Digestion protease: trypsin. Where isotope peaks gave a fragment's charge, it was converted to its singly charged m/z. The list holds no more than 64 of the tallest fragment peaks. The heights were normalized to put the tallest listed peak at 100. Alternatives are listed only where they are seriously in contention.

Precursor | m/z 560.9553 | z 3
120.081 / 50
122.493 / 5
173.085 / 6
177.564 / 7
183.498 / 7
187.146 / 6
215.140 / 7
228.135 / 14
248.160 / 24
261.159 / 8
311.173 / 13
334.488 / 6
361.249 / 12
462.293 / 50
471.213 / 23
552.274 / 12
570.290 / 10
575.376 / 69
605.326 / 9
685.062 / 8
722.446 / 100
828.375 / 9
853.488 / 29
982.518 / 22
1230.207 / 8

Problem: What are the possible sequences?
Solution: ENINVEEMFLTITK (0.99)

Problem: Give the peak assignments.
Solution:
| m/z | ion |
|---|---|
| 120.08 | immonium F |
| 187.15 | LT-CO internal |
| 215.14 | LT internal |
| 228.14 | NI internal |
| 248.16 | y2 |
| 261.16 | FL internal |
| 361.25 | y3 |
| 462.29 | y4 |
| 552.27 | b5-H2O |
| 570.29 | b5 |
| 575.38 | y5 |
| 722.45 | y6 |
| 828.38 | b7 |
| 853.49 | y7 |
| 982.52 | y8 |

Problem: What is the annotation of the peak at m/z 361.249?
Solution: Peak at m/z 361.249, assigned y3: the last 3 residues (ITK), charge 1+.